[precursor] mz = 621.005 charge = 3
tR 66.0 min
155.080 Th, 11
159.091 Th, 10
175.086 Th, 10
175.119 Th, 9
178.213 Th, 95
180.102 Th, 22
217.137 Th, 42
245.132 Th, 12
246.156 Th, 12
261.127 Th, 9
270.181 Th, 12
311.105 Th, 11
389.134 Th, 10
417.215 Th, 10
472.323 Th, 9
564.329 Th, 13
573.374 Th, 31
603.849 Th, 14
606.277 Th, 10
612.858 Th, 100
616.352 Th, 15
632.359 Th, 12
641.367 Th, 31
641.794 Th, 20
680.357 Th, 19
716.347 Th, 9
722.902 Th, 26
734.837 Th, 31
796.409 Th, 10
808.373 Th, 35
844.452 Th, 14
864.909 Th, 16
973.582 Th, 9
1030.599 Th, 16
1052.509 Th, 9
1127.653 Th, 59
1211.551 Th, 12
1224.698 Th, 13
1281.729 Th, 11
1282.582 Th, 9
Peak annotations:
| m/z | ion |
|---|---|
| 175.119 | y1 +R |
| 246.156 | y2 +A |
| 472.323 | y4 +LL |
| 573.374 | y5 +T |
| 973.582 | y8 +TGK(+114.04) |
| 1030.599 | y9 +G |
| 1127.653 | y10 +P |
| 564.329 | y10++ |
| 1224.698 | y11 +P |
| 612.858 | y11++ |
| 1281.729 | y12 +G |
| 641.367 | y12++ |
| 722.902 | y13++ +Y |
| 796.409 | y14++ +M(+15.99) |
| 270.181 | b3 +GVL |
| 417.215 | b4 +M(+15.99) |
| 603.849 | y11-H2O++ |
| 632.359 | y12-H2O++ |
| 844.452 | y15-NH3++ |
| 716.347 | b7-H2O |
| 155.080 | int(GP) |
| 261.127 | int(LM(+15.99)) |
| 311.105 | int(M(+15.99)Y) |
Proposed sequence: GVLM(+15.99)YGPPGTGK(+114.04)TLLAR (0.99)
Formula: C82H137N23O24S | Monoisotopic mass: 1859.9928 Da | Matched intensity: 54% | Backbone bonds with an ion: 11 of 16 | From protein: 26S proteasome regulatory subunit 6A (PSMC3, P17980) | Protein positions: 222-238 | Precursor neutral mass: 1859.993 Da

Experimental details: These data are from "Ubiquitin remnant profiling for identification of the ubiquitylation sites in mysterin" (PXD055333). Source species: Homo sapiens. Sample conditions: strain: HEK293T; material: cells; genotype: mysterin RING finger mutant (H4014N) overexpression; extract: K-ε-GG ubiquitin remnant peptide enrichment. The proteins had been digested by trypsin. The mass spectrometer used was Orbitrap Fusion Lumos, with HCD as the fragmentation method.